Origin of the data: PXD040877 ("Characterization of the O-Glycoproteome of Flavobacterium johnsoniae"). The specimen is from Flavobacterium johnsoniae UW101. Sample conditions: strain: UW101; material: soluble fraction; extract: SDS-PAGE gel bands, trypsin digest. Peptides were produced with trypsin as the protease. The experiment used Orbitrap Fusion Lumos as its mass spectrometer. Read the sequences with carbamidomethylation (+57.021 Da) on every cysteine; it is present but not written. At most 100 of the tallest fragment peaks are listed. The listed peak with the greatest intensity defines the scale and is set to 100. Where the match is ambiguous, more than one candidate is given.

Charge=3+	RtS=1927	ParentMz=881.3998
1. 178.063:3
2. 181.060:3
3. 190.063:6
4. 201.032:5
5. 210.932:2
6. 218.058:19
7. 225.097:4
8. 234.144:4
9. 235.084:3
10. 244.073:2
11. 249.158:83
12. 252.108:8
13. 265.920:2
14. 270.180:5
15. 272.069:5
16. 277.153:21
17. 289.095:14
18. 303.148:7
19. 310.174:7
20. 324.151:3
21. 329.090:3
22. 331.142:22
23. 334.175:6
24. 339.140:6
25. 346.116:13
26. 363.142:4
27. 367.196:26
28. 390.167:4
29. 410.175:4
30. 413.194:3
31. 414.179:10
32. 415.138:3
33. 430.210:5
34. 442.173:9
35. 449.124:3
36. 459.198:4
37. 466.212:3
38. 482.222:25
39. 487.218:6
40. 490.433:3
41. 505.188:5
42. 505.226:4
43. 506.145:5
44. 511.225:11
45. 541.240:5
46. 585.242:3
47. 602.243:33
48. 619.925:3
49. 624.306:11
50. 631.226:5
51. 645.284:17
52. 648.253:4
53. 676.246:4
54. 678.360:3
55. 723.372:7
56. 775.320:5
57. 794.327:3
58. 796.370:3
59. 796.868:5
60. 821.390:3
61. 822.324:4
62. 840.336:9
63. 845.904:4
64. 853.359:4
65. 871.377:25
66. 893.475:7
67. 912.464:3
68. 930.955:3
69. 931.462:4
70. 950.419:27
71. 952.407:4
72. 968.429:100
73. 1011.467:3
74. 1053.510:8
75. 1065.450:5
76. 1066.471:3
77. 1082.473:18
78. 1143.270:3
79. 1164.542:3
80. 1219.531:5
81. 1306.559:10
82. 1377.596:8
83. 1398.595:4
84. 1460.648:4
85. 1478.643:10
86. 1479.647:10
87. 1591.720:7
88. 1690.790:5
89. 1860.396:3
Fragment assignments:
  310.17 y2 +YK
  367.20 y3 +G
  482.22 y4 +N[+0.9840]
  645.28 y5 +Y
  871.38 y7 +PE
  968.43 y8 +P
  1082.47 y9 +N
  1219.53 y10 +H
  1306.56 y11 +S
  1377.60 y12 +A
  1478.64 y13 +T
  1591.72 y14 +L
  796.37 y14^2
  1690.79 y15 +V
  845.90 y15^2
  930.96 y17^2 +GI
  277.15 b2 +YL
  334.18 b3 +G
  1164.54 b10
  853.36 y7-H2O
  950.42 y8-H2O
  1065.45 y9-NH3
  1460.65 y13-H2O
  249.16 a2
  190.06 internal GC-CO
  218.06 internal GC
  225.10 internal SH
  252.11 internal HN
  270.18 internal GIV
  289.10 internal CQ
  324.15 internal PPE
  331.14 internal LGC
  339.14 internal SHN
  346.12 internal GCQ
  390.17 internal PEY
  410.18 internal ASHN
  430.21 internal CGIV
  449.12 internal CQC
  459.20 internal LGCQ
  487.22 internal PPEY
  505.19 internal PEYN[+0.9840]
  506.15 internal GCQC
  602.24 internal PPEYN[+0.9840]
  796.87 y14^2+i
  931.46 y17^2+i
  1479.65 y13+i
Interpretation: YLGCQCGIVLTASHNPPEYN[+0.9840]GYK (prob. 0.99)
Molecular formula: C116H172N30O37S2
Calculated monoisotopic mass: 2641.1941 Da
Precursor mass error: -6.3 ppm
Explained intensity: 76%
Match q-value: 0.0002
Precursor neutral mass: 2641.178 Da
Order not fixed by the main ion series: Y1-L2, C4-C6, G7-I8, P17-E18, Y22-K23